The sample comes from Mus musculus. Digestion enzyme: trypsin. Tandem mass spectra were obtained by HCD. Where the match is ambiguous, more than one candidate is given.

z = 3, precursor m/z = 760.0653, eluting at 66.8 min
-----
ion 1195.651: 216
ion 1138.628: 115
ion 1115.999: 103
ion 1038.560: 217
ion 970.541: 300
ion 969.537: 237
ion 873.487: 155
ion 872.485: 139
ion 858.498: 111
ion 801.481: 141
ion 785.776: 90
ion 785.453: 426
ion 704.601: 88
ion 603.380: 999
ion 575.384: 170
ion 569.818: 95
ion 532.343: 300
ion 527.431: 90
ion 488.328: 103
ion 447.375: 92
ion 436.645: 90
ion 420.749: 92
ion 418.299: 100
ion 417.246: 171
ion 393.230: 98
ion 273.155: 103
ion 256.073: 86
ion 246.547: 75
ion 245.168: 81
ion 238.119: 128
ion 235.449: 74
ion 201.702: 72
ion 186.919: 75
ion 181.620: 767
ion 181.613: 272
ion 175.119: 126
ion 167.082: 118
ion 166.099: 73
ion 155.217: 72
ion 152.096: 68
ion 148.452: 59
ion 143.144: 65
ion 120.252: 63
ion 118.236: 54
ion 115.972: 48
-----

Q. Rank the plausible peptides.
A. (tmtpro)-LGGAPTGQGVS(ph)PSPSAILER
Match confidence: 0.99

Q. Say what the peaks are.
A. y1 = 175.119, y7(2+) = 393.230, y3 = 417.246, b1 = 418.299, b3 = 532.343, a4 = 575.384, b4 = 603.380, y7 = 785.453, b6 = 801.481, b7 = 858.498, y8 = 872.485, y8 iso1 = 873.487, y9 = 969.537, y10-H3PO4 = 1038.560

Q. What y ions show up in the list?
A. y1, y3, y7, y8 and y9.